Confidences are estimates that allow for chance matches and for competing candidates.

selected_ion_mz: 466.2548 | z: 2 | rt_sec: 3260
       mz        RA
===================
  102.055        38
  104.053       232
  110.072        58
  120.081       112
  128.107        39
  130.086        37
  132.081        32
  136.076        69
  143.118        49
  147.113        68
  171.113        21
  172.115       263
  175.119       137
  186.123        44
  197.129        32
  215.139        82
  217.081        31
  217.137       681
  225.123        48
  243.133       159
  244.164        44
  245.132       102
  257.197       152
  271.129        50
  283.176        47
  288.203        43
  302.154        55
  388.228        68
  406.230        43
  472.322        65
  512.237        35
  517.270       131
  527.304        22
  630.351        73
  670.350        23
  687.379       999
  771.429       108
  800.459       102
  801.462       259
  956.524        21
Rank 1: MLGIENVR
Conf.: 99%
Formula: C39H70N12O12S | Calculated monoisotopic mass: 930.4957 Da | Bonds covered: 6 of 7 | Precursor neutral mass: 930.495 Da
Peak labels: 102.055 is imm(E), 104.053 is imm(M), 143.118 is internal LG-CO, 171.113 is internal LG, 175.119 is y1+, 215.139 is internal IE-CO, 217.137 is a2+, 225.123 is internal IE-H2O, 243.133 is internal IE, 245.132 is b2+, 302.154 is b3+, 388.228 is y3+, 517.270 is y4+, 630.351 is y5+, 670.350 is y6-NH3+, 687.379 is y6+, 800.459 is y7+

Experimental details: The sample was obtained from Drosophila melanogaster. Experimental condition: strain: w1118; material: sperm from seminal vesicles; time: 7 days old; medium: cornmeal medium. Digestion was done with trypsin. Spectra from Q Exactive.